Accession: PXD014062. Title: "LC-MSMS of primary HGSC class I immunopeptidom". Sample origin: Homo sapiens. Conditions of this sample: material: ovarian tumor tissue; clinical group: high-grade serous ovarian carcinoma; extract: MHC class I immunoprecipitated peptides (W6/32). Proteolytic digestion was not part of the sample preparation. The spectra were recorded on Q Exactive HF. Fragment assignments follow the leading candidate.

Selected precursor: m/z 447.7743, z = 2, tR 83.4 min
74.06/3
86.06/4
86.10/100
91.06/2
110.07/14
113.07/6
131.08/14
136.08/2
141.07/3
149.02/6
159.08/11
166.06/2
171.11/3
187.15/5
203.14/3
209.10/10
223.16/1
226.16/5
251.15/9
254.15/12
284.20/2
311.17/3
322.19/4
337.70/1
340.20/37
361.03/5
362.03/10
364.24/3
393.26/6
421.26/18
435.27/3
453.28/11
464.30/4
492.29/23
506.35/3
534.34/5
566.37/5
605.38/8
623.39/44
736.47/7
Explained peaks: 74.06: imm T, 86.10: imm L/I, 110.07: imm H, 131.08: a2, 141.07: b2-H2O, 159.08: b2, 171.11: int(IG), 203.14: y2, 209.10: int(HA), 223.16: int(IH-CO), 251.15: int(IH), 254.15: b3-H2O, 284.20: int(IGL), 311.17: b4-H2O, 322.19: y3-H2O, 337.70: b7-H2O++, 340.20: y3, 364.24: int(LIH), 421.26: int(GLIH), 435.27: y4-H2O, 453.28: y4, 566.37: y5, 623.39: y6, 736.47: y7
Peptide matches:
#1 GTIGLIHAI (prob. 0.99)
Mods: none
Molecular formula: C41H71N11O11
Calculated monoisotopic mass: 893.5335 Da
Mass error: +0.7 ppm
Share of listed intensity explained: 77%
Cleavages seen: 6 of 8
Protein: Ubiquitin carboxyl-terminal hydrolase isozyme L3 (UCHL3, P15374)
Residues: 96-104
Precursor neutral mass: 893.534 Da
Order not fixed by the main ion series: G1-T2, A8-I9